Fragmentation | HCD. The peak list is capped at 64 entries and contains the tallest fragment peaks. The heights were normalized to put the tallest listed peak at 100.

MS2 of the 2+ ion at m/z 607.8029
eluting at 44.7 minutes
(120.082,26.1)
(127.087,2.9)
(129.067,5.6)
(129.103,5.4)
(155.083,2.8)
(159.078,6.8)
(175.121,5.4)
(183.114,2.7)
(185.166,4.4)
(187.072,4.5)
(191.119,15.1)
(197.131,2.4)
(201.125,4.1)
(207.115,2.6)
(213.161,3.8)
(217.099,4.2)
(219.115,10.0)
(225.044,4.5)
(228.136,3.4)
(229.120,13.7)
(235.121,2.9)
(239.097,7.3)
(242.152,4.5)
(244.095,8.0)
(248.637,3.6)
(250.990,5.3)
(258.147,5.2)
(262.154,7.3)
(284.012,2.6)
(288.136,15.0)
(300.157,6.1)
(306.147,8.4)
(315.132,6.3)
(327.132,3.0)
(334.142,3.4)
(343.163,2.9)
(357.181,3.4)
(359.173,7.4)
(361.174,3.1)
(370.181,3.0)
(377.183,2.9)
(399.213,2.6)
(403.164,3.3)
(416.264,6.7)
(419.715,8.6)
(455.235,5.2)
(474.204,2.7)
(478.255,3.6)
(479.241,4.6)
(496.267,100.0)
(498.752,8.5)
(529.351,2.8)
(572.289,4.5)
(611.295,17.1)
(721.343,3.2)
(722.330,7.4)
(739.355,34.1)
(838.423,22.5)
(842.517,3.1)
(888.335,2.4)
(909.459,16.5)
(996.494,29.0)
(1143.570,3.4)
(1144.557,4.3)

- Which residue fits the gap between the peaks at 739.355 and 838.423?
  Peak-to-peak difference 99.068; matches valine (V), residue mass 99.068.

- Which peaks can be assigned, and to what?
  175.121: y1, 262.154: y2, 399.213: y3, 496.267: y4, 611.295: y5, 739.355: y6, 370.181: y6^2+, 838.423: y7, 419.715: y7^2+, 909.459: y8, 455.235: y8^2+, 996.494: y9, 498.752: y9^2+, 1143.570: y10, 572.289: y10^2+, 219.115: b2, 306.147: b3, 377.183: b4, 478.255: y4-H2O, 479.241: y4-NH3, 721.343: y6-H2O, 722.330: y6-NH3, 361.174: y6-H2O^2+, 288.136: b3-H2O, 359.173: b4-H2O, 191.119: a2, 159.078: int(SA), 228.136: int(VQ), 235.121: int(PH), 244.095: int(QD), 258.147: int(SAV), 343.163: int(VQD), 120.082: imm(F)

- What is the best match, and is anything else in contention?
  AFSAVQDPHSR, 99%